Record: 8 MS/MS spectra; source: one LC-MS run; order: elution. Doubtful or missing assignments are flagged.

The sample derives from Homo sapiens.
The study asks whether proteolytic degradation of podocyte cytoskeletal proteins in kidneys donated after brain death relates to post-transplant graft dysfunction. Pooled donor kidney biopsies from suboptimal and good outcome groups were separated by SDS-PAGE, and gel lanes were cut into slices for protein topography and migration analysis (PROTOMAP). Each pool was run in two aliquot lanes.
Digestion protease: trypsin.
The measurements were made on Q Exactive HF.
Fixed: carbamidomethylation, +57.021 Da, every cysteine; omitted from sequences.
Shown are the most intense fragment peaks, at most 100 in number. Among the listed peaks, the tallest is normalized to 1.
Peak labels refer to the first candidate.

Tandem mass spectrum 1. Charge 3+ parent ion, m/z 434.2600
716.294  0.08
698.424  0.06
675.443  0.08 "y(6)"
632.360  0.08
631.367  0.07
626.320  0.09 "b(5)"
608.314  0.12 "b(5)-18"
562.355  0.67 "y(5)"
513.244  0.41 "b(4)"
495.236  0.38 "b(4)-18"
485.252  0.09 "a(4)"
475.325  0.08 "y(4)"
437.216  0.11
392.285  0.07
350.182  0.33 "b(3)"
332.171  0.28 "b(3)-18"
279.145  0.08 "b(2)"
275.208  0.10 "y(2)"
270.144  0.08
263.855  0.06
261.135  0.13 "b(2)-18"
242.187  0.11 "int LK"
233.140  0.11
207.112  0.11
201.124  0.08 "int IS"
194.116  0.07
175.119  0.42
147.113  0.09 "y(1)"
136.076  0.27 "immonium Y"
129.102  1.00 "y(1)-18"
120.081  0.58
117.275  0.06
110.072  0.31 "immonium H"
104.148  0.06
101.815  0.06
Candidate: (+42.01)-VHAYIISSLKK
Reliability: 0.90
Theoretical neutral mass: 1299.7551 Da; Order not fixed by the main ion series: V1-H2, S8-L9

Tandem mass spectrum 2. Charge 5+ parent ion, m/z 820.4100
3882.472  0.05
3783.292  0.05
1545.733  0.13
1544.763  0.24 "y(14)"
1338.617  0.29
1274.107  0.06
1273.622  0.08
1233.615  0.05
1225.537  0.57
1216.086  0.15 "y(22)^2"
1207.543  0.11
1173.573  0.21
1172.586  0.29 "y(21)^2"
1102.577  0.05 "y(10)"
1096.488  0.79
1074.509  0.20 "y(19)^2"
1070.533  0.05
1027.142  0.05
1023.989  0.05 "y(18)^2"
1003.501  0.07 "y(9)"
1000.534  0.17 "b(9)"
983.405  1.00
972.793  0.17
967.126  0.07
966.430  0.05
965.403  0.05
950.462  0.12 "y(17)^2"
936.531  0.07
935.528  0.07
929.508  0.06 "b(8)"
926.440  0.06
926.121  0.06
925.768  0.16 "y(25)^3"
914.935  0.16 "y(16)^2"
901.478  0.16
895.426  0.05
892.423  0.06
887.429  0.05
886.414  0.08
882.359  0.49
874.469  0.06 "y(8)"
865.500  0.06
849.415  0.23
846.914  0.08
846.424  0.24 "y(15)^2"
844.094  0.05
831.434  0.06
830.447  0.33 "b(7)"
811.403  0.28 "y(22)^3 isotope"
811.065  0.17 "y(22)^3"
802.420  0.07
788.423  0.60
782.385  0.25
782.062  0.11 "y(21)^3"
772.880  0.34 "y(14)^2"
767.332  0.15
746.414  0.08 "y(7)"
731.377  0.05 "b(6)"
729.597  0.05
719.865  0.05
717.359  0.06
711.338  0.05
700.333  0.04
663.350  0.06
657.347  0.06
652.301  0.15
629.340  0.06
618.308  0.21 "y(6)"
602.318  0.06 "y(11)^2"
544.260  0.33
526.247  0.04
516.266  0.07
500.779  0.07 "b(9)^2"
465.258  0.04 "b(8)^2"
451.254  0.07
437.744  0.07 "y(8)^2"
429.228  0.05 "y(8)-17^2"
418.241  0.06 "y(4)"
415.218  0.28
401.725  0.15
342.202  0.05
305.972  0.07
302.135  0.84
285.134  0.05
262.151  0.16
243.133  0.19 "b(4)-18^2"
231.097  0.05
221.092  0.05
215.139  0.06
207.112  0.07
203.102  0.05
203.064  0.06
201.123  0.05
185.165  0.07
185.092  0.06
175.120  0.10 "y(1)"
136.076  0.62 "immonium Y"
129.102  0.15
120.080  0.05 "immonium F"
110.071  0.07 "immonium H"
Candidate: INM(+15.99)KDLVVAYGTTENSPVTFAHFPEDTVEQKAESVGR as its M+2 isotope
Reliability: 0.70
Next best: INM(+15.99)KDLVVAYGTTEN(+0.98)SPVTFAHFPEDTVEQKAESVGR as its M+1 isotope (0.25)

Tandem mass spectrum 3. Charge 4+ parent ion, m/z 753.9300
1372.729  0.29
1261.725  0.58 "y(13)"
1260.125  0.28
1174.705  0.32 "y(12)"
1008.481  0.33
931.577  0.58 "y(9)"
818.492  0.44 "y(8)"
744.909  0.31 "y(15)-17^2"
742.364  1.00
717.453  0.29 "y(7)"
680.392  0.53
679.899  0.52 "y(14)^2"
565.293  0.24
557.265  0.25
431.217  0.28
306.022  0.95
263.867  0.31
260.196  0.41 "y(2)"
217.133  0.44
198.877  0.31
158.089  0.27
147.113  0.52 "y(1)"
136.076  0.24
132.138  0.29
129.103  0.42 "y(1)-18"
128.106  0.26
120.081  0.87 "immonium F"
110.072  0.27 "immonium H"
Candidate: HLEVLNVSENKLKFPSGSVLTGTLSVLK as its M+3 isotope
Reliability: 0.45
Next best: HLEVLNVSEN(+0.98)KLKFPSGSVLTGTLSVLK as its M+2 isotope (0.25); HLEVLN(+0.98)VSENKLKFPSGSVLTGTLSVLK as its M+2 isotope (0.20)

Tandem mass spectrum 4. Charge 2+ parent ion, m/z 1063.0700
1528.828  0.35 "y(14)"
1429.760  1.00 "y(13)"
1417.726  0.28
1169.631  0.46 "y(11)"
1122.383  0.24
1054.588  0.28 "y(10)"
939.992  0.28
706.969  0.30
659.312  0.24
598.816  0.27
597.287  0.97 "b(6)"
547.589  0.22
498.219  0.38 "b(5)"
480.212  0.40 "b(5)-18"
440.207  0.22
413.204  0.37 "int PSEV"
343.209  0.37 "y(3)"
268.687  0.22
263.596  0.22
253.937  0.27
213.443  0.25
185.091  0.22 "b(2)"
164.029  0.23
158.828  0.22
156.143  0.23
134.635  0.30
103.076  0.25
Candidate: (+26.02)-ASPSEVVFLDDIGANLKPAR
Reliability: 0.40
Next best: something unlisted (0.60)

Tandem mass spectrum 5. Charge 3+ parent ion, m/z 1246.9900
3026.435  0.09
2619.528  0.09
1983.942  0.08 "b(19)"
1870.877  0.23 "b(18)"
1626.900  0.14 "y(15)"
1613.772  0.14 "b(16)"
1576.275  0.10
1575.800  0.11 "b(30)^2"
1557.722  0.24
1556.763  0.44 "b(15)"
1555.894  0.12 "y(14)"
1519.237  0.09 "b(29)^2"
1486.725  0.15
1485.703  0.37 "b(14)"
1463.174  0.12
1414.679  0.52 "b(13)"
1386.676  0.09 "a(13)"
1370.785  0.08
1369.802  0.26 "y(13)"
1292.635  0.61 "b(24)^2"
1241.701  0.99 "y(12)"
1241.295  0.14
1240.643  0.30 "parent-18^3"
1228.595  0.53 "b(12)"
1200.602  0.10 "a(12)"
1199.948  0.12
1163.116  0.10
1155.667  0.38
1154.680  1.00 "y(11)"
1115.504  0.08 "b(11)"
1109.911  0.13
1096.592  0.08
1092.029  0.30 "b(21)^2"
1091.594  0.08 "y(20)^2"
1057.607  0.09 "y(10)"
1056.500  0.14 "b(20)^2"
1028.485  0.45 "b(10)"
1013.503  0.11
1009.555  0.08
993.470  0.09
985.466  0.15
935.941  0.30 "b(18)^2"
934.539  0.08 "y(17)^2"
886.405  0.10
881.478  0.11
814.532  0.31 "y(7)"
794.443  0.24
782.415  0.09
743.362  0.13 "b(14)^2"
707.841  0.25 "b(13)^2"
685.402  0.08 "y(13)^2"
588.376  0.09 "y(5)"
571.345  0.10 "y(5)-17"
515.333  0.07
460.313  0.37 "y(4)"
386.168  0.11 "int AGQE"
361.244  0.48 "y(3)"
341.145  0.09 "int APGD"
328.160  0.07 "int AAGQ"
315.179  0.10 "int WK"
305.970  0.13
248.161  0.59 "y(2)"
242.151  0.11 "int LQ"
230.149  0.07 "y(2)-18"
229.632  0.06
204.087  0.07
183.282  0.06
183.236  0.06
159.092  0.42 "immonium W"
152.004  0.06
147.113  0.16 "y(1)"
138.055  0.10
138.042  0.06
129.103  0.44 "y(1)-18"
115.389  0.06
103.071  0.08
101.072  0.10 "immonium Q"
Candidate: AAPGDRTMLDSLWAAGQELQAWKSPGADLLQVLTK as its M+1 isotope
Reliability: 0.99
Theoretical neutral mass: 3736.9247 Da; Order not fixed by the main ion series: A1-D10, Q17-E18, G26-D28

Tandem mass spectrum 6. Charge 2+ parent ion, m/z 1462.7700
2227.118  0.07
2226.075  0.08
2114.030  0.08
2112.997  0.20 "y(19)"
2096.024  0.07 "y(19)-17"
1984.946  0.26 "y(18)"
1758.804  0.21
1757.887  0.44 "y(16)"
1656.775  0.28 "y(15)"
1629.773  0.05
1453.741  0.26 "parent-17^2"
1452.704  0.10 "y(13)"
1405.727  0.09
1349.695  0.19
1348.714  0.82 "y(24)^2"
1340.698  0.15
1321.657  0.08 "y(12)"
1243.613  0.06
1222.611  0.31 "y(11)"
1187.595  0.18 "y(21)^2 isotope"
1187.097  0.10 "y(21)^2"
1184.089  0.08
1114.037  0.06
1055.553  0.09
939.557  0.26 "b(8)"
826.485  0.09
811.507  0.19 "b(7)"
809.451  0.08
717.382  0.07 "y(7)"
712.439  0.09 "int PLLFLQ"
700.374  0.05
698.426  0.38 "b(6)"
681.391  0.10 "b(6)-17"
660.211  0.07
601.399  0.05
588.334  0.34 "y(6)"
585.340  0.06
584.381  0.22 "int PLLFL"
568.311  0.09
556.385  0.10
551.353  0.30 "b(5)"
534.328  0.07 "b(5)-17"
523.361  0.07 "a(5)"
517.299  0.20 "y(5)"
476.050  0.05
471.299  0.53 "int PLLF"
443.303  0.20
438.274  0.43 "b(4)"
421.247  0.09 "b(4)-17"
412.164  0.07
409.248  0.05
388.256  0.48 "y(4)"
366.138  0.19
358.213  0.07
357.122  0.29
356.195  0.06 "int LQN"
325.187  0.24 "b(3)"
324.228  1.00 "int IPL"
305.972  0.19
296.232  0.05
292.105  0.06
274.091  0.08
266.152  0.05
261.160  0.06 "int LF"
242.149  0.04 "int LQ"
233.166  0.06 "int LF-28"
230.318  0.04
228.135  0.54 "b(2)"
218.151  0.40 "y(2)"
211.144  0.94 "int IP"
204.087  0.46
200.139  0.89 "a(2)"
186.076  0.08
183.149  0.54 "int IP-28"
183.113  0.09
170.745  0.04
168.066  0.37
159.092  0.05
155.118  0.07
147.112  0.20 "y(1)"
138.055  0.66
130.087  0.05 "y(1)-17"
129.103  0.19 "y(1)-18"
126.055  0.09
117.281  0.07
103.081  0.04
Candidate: NIPLLFLQNITGFMVGREYEAEGIAK as its M+1 isotope
Reliability: 0.80
Next best: NIPLLFLQN(+0.98)ITGFMVGREYEAEGIAK (0.05)

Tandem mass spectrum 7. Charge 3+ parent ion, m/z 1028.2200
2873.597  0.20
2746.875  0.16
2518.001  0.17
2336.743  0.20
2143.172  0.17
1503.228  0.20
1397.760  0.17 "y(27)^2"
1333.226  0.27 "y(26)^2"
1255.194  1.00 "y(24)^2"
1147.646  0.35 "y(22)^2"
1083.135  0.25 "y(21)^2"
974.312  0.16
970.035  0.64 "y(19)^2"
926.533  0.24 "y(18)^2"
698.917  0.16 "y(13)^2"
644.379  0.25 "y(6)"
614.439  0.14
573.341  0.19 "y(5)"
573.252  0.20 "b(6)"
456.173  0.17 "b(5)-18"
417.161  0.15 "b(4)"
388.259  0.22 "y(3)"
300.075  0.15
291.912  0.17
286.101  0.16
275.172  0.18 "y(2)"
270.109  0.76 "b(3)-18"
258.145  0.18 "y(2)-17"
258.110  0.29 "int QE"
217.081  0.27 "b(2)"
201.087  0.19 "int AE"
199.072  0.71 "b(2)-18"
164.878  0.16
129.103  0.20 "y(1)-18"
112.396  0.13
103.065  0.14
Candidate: DTAEGVSQELISAGLVDGRDLVIVAANLQK as its M+1 isotope
Reliability: 0.90
Theoretical neutral mass: 3080.6354 Da; Order not fixed by the main ion series: D1-T2, G5-V6, S7-Q8, A13-D17, G18-V24, A26-N27, Q29-K30

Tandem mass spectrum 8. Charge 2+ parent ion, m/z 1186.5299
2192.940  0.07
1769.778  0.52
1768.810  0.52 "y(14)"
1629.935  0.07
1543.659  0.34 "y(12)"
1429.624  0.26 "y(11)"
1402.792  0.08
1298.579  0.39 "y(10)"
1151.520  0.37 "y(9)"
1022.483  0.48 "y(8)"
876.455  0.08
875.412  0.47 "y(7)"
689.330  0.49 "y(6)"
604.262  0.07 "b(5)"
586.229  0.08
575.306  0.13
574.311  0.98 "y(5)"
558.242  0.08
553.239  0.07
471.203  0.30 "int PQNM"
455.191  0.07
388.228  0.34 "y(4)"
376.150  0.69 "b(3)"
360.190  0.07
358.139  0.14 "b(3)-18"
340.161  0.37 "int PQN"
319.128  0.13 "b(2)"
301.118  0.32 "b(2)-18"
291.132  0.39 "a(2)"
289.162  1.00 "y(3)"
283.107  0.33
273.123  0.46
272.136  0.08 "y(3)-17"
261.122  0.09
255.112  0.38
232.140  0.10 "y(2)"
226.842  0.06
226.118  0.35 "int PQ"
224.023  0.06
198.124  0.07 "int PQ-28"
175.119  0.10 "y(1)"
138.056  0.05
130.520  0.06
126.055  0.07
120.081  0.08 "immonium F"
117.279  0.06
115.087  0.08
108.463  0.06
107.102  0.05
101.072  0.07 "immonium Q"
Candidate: (+42.01)-EFGIDPQNMFEFWDWVGGR
Reliability: 0.75
Next best: something unlisted (0.25)